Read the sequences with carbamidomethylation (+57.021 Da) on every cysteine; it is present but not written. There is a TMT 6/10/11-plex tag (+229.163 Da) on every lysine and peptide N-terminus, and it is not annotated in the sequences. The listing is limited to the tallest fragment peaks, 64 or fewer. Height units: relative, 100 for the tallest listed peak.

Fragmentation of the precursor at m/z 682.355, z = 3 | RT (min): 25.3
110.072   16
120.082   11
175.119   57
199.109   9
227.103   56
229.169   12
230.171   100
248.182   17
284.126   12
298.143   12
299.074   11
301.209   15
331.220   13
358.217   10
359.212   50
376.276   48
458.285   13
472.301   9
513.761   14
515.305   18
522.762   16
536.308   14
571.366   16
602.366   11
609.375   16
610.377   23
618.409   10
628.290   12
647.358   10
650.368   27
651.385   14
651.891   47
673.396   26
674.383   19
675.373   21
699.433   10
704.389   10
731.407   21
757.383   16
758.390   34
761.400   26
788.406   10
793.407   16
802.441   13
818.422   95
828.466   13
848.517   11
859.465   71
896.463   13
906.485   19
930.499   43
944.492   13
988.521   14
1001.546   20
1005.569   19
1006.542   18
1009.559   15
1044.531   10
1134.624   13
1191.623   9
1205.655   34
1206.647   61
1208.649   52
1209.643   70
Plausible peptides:
1) ASTTGGGGPEAAGAEQSLVR: 99%
PTMs: only the fixed ones; Intensity explained: 34%; Taxon: Rattus norvegicus; Neutral mass: 2044.043 Da; Peptide ends: one end was not made by the enzyme
Matched peaks:
230.17: tag ion
818.42: b(8)
859.47: y(8)
175.12: y(1)
930.50: y(9)
761.40: b(7)
731.41: y(6)
1001.55: y(10)
301.21: b(1)
802.44: y(7)
284.13: int(GPE)
298.14: int(PEA)
602.37: y(5)
647.36: b(5)
1044.53: b(10)
704.39: b(6)

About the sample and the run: Origin (species): Rattus norvegicus. Recorded for this sample: material: adenohypophysis; multiplexed conditions: negative control and GnRH (gonadorelin) treated. The proteins had been digested by trypsin. Tandem mass spectra were obtained on Q Exactive HF by means of HCD fragmentation.